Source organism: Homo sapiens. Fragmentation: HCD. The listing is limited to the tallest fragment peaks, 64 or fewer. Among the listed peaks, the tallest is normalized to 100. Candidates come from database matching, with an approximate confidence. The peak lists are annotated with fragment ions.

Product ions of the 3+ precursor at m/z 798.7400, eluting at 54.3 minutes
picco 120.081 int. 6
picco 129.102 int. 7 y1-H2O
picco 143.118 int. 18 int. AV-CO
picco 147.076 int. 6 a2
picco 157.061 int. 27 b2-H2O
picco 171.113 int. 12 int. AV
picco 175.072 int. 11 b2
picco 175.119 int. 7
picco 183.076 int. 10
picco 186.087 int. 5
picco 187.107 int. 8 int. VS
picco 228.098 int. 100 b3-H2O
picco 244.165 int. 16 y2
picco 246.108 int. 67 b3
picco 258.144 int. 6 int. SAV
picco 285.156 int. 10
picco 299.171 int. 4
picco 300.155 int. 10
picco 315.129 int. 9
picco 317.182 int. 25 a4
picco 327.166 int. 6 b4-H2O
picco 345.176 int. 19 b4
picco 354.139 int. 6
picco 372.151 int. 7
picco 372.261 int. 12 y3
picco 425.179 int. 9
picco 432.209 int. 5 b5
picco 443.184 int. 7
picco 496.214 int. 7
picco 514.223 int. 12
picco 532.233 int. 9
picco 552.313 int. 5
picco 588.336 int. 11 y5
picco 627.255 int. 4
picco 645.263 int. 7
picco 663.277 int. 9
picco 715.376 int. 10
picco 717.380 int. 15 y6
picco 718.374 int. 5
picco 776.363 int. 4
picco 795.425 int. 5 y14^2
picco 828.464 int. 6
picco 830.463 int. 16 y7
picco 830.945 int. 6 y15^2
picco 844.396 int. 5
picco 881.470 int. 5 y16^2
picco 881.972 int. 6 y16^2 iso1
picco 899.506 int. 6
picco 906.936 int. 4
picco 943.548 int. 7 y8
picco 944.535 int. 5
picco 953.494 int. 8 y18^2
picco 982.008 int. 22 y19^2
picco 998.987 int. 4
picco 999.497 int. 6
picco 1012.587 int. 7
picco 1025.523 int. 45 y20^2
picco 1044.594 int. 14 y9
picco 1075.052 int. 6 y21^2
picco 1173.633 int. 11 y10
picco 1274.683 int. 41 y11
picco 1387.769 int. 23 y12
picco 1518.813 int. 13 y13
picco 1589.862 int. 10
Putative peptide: SSAVSGGSTAAMITETIIETDKPK
Conf.: 0.99
Formula: C100H172N26O39S | Calculated monoisotopic mass: 2393.1996 Da | Mass error: -0.6 ppm | Explained intensity: 73% | Backbone bonds with an ion: 19 of 23 | Source protein: Coatomer subunit delta (ARCN1, P48444) | Position in protein: 188-211 | Species: Homo sapiens | Precursor neutral mass: 2393.198 Da